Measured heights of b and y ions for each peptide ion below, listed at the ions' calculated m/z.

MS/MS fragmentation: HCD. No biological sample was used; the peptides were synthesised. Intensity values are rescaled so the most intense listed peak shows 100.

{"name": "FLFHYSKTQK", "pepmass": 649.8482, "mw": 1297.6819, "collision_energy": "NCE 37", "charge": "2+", "peak_mz": [754.409,261.160,446.238,591.346,376.219,891.468,147.113,1038.537,708.350,519.772,275.171,545.287,795.382,504.314,462.242], "rel_int": [100,94,71,68,61,56,46,33,27,23,20,20,18,17,14], "ion": ["y6","b2","y7(2+)","y5","y3","y7","y1","y8","b5","y8(2+)","y2","b4","b6","y4","b7(2+)"]}

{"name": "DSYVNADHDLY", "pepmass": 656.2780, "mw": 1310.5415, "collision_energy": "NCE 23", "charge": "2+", "peak_mz": [847.358,182.081,1130.475,946.427,366.130,465.198,555.249,733.315,1017.391,1109.490,662.278,203.066,565.741,509.199,547.251,579.241,295.165,473.717,650.278,598.765], "rel_int": [100,70,64,56,49,24,22,20,20,15,13,12,10,9,6,5,4,4,3,2], "ion": ["y7","y1","b10","y8","b3","b4","y9(2+)","y6","b9","y9","y5","b2","b10(2+)","b9(2+)","y4","b5","y2","y8(2+)","b6","y10(2+)"]}

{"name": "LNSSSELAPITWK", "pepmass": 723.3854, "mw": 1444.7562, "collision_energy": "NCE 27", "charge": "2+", "peak_mz": [644.377,715.414,228.134,1218.636,828.498,1044.572,434.240,957.540,1131.604,315.166,333.192,147.113,618.273,802.394,1332.679,731.357,1113.579,402.198,666.843,489.230,547.324,609.822,1012.531,522.790], "rel_int": [100,74,69,62,47,47,30,29,29,24,16,8,8,7,6,5,5,4,4,2,2,2,2,1], "ion": ["y5","y6","b2","y11","y7","y9","y3","y8","y10","b3","y2","y1","b6","b8","y12","b7","b11","b4","y12(2+)","b5","y4","y11(2+)","b10","y9(2+)"]}